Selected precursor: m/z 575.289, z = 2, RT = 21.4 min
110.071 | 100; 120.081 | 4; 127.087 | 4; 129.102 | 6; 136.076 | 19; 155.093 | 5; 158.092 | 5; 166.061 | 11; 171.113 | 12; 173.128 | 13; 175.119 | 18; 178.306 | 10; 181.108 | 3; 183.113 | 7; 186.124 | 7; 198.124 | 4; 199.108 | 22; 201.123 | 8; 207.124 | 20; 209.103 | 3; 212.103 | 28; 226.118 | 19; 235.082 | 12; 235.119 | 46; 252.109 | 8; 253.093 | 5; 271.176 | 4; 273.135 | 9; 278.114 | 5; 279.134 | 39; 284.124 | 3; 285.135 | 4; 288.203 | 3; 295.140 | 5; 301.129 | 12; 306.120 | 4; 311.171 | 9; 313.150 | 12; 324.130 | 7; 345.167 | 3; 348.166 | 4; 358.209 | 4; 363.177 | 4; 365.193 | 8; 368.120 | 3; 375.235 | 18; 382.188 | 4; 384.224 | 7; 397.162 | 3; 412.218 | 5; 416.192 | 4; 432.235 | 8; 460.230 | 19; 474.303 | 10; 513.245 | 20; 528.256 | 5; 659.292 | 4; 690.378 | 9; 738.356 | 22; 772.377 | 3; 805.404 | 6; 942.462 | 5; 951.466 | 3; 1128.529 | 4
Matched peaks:
- y(2)+ +PY, 279.13
- y(3)+ +H, 416.19
- y(4)+ +P, 513.25
- y(6)+ +PQ, 738.36
- y(8)+ +NV, 951.47
- b(2)+ +TP, 199.11
- b(3)+ +N, 313.15
- b(4)+ +V, 412.22
- b(3)-H2O+, 295.14
- a(2)+, 171.11
- a(4)+, 384.22
- int(PNV), 311.17
- int(QPH), 363.18
- int(PQPH), 460.23
- Imm-H, 110.07
- Imm-Y, 136.08
First choice: TPNVPQPHPY
Conf.: 0.99
Lower-ranked matches: none
Formula: C53H76N14O15
Theoretical neutral mass: 1148.5615 Da
Intensity explained: 43%
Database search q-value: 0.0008
Protein: Chitin-binding type-2 domain-containing protein (O3P69_009810, A0AAW0SNE3)
Location: 334-343
Taxon: Scylla paramamosain
Measured neutral mass: 1148.563 Da
Specificity: one end was not made by the enzyme
Order taken from the database: T1-P2, P5-Q6, P9-Y10

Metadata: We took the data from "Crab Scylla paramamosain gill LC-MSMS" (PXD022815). Organism of origin: Scylla paramamosain. Digestion: trypsin. The mass spectrometer used was Orbitrap Fusion Lumos, with HCD as the fragmentation method.